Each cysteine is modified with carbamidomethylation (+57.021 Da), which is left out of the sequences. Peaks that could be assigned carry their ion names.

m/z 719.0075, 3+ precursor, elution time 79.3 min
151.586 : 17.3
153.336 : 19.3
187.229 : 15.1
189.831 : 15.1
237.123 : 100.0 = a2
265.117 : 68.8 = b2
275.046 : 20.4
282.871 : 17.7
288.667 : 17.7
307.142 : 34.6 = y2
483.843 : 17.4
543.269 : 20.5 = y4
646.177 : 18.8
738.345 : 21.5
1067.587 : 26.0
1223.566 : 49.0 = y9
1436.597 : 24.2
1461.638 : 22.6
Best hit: TYVPGQSQAPCYFIHVCK (possible, 60%)
Observed mass: 2154.001 Da

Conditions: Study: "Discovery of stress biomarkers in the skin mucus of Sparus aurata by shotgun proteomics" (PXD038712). organism=Sparus aurata. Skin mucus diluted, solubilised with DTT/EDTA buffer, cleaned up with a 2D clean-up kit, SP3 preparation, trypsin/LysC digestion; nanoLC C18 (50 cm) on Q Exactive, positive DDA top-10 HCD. Experimental condition: material: skin mucus; treatment: hypoxia. Proteolytic enzyme: trypsin. The peptides were measured on Q Exactive.